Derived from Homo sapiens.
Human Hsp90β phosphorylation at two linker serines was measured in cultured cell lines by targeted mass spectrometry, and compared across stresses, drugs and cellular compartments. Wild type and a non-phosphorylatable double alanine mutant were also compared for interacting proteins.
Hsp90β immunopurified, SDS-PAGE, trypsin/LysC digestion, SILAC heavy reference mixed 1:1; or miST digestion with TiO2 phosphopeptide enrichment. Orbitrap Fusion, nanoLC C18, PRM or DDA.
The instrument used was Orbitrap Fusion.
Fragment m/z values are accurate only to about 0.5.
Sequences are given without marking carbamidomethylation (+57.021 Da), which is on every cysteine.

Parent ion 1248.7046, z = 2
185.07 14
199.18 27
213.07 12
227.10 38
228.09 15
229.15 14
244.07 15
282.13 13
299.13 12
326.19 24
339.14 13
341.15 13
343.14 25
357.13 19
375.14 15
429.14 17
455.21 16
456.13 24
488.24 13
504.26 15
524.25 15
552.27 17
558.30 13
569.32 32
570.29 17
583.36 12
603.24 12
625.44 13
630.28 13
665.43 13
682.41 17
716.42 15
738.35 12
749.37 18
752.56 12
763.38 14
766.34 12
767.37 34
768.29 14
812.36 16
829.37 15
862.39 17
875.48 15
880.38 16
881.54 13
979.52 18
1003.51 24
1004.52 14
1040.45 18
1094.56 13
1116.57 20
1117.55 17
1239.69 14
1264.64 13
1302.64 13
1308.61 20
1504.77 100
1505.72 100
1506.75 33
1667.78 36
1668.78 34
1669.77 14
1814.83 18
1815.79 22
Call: IIVENLFYPVTLDVLHQIFSK[+8.0142]
Conf.: 0.99
Elemental formula: C114[13C]6H186N24[15N]2O31
Calculated monoisotopic mass: 2495.3919 Da
Mass error: +1.1 ppm
Share of listed intensity explained: 54%
Cleavages seen: 13 of 20
Source protein: Polypyrimidine tract-binding protein 1 (PTBP1, P26599)
Location: 186-206
Organism: Homo sapiens
Order not shown by the fragments: P9-V10, T11-L12, Q17-K21
Fragment assignments:
ion	m/z
a2+	199.18
b2+	227.10
b3+	326.19
b4+	455.21
b5-NH3+	552.27
b5+	569.32
y5+	630.28
b6-NH3+	665.43
b6+	682.41
y6-H2O+	749.37
y6+	767.37
y6+ iso1	768.29
b7-NH3+	812.36
b7+	829.37
y7-H2O+	862.39
y7+	880.38
y8+	979.52
y9+	1094.56
precursor-H2O++	1239.69
y11+	1308.61
y13+	1504.77
y13+ iso1	1505.72
y14+	1667.78
y14+ iso1	1668.78
y15+	1814.83
y15+ iso1	1815.79